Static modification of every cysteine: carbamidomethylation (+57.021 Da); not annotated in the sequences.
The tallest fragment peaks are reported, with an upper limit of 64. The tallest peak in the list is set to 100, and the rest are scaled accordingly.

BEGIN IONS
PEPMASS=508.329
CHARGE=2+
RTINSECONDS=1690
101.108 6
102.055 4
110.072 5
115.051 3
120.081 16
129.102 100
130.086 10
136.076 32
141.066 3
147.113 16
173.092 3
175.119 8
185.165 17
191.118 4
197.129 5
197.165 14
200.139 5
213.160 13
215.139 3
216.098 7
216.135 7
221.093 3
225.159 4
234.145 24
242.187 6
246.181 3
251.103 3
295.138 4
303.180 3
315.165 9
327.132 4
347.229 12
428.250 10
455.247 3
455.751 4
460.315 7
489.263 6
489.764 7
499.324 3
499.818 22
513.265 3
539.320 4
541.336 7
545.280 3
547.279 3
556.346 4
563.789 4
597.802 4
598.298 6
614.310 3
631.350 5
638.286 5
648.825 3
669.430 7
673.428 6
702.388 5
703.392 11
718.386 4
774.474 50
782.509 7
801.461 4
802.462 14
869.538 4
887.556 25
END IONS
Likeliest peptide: KITNVLLSK
How sure: 99%
Mods: none
Chemical formula: C46H86N12O13
Matched intensity: 56%
Cleavages seen: 7 of 8
Taxon: Homo sapiens
Fragment ions: [(101.108, "a_1"), (129.102, "y_1-H2O"), (130.086, "y_1-NH3"), (147.113, "y_1"), (216.135, "y_2-H2O"), (225.159, "b_2-NH3"), (234.145, "y_2"), (242.187, "b_2"), (315.165, "internal-TNV"), (347.229, "y_3"), (428.250, "internal-ITNV"), (460.315, "y_4"), (499.324, "precursor-H2O++"), (499.818, "precursor-NH3++"), (539.320, "b_5-NH3"), (556.346, "b_5"), (669.430, "b_6"), (673.428, "y_6"), (774.474, "y_7"), (782.509, "b_7"), (869.538, "b_8"), (887.556, "y_8")]

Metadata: Sample: Homo sapiens. The peptides result from digestion with trypsin. The data were collected using HCD fragmentation.